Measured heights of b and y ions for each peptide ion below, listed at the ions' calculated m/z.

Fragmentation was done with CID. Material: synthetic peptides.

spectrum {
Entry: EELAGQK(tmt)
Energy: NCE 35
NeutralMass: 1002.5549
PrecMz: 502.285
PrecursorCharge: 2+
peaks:
259.092 ... 9 "b2"
316.700 ... 10 "y4^2"
372.177 ... 12 "b3"
373.242 ... 44 "y5^2"
376.276 ... 100 "y1"
437.763 ... 2 "y6^2"
443.214 ... 14 "b4"
561.356 ... 95 "y3"
628.294 ... 14 "b6"
632.393 ... 39 "y4"
745.477 ... 11 "y5"
}

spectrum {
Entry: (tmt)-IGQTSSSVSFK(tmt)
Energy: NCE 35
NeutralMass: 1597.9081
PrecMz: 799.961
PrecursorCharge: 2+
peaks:
343.254 ... 44 "b1"
376.276 ... 54 "y1"
400.276 ... 16 "b2"
523.344 ... 44 "y2"
528.334 ... 50 "b3"
600.327 ... 2 "y9^2"
610.376 ... 100 "y3"
628.838 ... 2 "y10^2"
629.382 ... 39 "b4"
709.445 ... 24 "y4"
716.414 ... 27 "b5"
796.477 ... 3 "y5"
803.446 ... 3 "b6"
883.509 ... 30 "y6"
890.478 ... 28 "b7"
970.541 ... 50 "y7"
989.547 ... 40 "b8"
1071.588 ... 56 "y8"
1076.578 ... 28 "b9"
1199.647 ... 16 "y9"
1223.647 ... 18 "b10"
1256.668 ... 94 "y10"
}

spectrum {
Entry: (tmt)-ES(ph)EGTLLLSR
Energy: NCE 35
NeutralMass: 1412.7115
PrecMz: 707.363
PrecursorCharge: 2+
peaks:
262.151 ... 10 "y2"
301.205 ... 3 "y5^2"
359.213 ... 28 "b1"
375.235 ... 23 "y3"
444.761 ... 2 "y8^2"
488.319 ... 31 "y4"
526.211 ... 25 "b2"
528.260 ... 3 "y9^2"
601.403 ... 24 "y5"
655.254 ... 20 "b3"
702.451 ... 1 "y6"
712.275 ... 2 "b4"
759.472 ... 63 "y7"
813.323 ... 15 "b5"
888.515 ... 100 "y8"
926.407 ... 15 "b6"
1039.491 ... 34 "b7"
1055.513 ... 23 "y9"
1152.575 ... 13 "b8"
1239.607 ... 9 "b9"
}

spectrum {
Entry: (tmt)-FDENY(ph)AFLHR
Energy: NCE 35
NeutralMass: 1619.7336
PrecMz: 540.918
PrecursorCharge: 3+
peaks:
175.119 ... 100 "y1"
425.262 ... 5 "y3"
492.266 ... 5 "b2"
572.330 ... 5 "y4"
723.818 ... 5 "b9^2"
735.351 ... 5 "b4"
}

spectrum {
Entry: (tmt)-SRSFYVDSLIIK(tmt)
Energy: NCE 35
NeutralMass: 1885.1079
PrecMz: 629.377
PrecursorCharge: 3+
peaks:
237.155 ... 1 "b2^2"
376.276 ... 29 "y1"
435.737 ... 4 "b5^2"
473.303 ... 5 "b2"
485.271 ... 6 "b6^2"
489.360 ... 58 "y2"
542.785 ... 100 "b7^2"
586.301 ... 36 "b8^2"
602.444 ... 35 "y3"
642.843 ... 52 "b9^2"
699.385 ... 64 "b10^2"
707.404 ... 1 "b4"
715.528 ... 6 "y4"
755.927 ... 23 "b11^2"
802.560 ... 40 "y5"
870.467 ... 1 "b5"
917.587 ... 4 "y6"
969.536 ... 2 "b6"
1084.562 ... 4 "b7"
1171.594 ... 4 "b8"
1284.679 ... 5 "b9"
}